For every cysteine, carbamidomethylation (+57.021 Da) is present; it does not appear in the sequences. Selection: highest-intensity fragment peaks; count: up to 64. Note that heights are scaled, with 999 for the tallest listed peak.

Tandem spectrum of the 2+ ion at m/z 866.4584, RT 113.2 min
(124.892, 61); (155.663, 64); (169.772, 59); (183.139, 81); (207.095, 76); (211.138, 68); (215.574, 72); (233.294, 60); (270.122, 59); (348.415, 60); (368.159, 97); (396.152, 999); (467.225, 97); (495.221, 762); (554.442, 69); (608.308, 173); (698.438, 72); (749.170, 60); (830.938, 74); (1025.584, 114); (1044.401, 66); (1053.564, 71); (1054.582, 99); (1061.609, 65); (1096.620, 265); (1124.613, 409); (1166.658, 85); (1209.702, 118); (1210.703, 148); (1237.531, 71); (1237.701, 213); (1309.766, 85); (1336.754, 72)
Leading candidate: DELHLAIHIGEESRI
Match confidence: low
Observed mass: 1730.902 Da
Fragment ions:
m/z 467.225: a4
m/z 495.221: b4
m/z 608.308: b5
m/z 1053.564: y9
m/z 1124.613: y10
m/z 1237.701: y11

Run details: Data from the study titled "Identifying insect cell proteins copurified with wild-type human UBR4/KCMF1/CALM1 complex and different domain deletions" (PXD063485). The sample material stems from Trichoplusia ni. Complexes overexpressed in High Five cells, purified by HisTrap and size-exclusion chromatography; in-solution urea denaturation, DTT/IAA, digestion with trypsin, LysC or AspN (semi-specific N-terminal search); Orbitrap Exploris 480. Sample details: strain: High Five cells; material: purified recombinant human UBR4/KCMF1/CALM1 complex with copurified insect proteins; extract: HisTrap affinity and size-exclusion purification. Proteins were proteolysed with Asp-N. Recorded with HCD fragmentation (instrument: Orbitrap Exploris 480).